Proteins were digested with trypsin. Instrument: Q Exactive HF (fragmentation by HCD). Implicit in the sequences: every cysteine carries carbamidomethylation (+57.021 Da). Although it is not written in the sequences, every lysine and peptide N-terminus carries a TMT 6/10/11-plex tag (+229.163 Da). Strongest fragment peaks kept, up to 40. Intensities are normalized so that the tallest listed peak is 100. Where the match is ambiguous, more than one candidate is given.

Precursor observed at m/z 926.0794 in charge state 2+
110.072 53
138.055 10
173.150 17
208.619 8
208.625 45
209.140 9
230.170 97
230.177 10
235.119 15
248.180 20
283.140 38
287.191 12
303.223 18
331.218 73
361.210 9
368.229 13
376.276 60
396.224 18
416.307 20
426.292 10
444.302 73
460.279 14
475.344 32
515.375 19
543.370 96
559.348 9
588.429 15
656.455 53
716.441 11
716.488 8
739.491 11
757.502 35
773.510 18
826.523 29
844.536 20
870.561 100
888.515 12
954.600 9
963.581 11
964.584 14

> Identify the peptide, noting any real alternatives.
TIVITSHPGQIVK, 0.99

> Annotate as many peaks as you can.
| m/z | ion |
|---|---|
| 110.072 | imm(H) |
| 230.170 | cleaved tag |
| 235.119 | internal-HP |
| 283.140 | internal-PGQ |
| 303.223 | a1 |
| 331.218 | b1 |
| 376.276 | y1 |
| 396.224 | internal-PGQI |
| 416.307 | a2 |
| 426.292 | b2-H2O |
| 444.302 | b2 |
| 475.344 | y2 |
| 515.375 | a3 |
| 543.370 | b3 |
| 588.429 | y3 |
| 656.455 | b4 |
| 716.488 | y4 |
| 739.491 | b5-H2O |
| 757.502 | b5 |
| 773.510 | y5 |
| 826.523 | b6-H2O |
| 844.536 | b6 |
| 870.561 | y6 |
| 963.581 | b7-H2O |

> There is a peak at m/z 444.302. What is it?
The annotation at m/z 444.302 is b2, which stands for the first 2 residues (TI), charge 1+.

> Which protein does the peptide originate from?
DnaJ homolog subfamily A member 1 (DNAJA1, P31689), residues 284 to 296.